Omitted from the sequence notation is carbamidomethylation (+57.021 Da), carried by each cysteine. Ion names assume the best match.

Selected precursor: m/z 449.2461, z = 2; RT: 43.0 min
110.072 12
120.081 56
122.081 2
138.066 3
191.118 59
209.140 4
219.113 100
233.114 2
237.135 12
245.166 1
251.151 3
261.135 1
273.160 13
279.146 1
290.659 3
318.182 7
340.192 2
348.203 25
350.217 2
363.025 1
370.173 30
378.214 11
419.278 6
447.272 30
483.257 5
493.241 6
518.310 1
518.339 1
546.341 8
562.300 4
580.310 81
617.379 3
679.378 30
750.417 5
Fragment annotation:
m/z 233.114: y2 +VD
m/z 370.173: y3 +H
m/z 483.257: y4 +L
m/z 580.310: y5 +P
m/z 290.659: y5^2
m/z 679.378: y6 +V
m/z 340.192: y6^2
m/z 750.417: y7 +A
m/z 219.113: b2 +FA
m/z 318.182: b3 +V
m/z 562.300: y5-H2O
m/z 191.118: a2
m/z 209.140: int(HV-CO)
m/z 237.135: int(HV)
m/z 251.151: int(LH)
m/z 348.203: int(PLH)
m/z 350.217: int(LHV)
m/z 447.272: int(VPLH)
m/z 110.072: imm. H
m/z 120.081: imm. F
First choice: FAVPLHVD
Assignment confidence: confident
Calculated monoisotopic mass: 896.4756 Da; Error: +2.3 ppm; Intensity explained: 89%; Precursor neutral mass: 896.478 Da; Residues whose order the peaks leave open: V7-D8

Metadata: organism=Homo sapiens. Fragmentation technique: HCD.